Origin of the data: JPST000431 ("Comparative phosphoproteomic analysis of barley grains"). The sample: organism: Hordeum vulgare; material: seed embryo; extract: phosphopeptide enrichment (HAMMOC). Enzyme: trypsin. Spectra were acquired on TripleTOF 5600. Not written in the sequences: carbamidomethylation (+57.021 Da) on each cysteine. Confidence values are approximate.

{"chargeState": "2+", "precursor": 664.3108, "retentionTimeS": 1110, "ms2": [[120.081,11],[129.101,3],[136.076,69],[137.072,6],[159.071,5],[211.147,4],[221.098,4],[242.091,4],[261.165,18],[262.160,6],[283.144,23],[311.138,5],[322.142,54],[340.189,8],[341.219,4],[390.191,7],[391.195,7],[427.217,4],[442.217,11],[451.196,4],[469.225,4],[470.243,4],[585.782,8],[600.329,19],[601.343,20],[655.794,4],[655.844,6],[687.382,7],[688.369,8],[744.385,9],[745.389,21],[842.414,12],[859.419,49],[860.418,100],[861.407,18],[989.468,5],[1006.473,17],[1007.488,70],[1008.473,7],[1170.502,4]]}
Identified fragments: [(136.076, "imm. Y"), (322.142, "b3"), (859.419, "y9"), (600.329, "y6"), (1006.473, "y10"), (120.081, "imm. F"), (744.385, "y8"), (390.191, "y4"), (989.468, "y10-NH3"), (427.217, "internal SPLE"), (655.794, "prec-NH3(2+)"), (451.196, "b4-H2O"), (129.101, "y1-H2O")]
Putative peptide: TGYFN(+0.98)GSPLEGGK
Probability: 0.80
Neutral mass: 1326.607 Da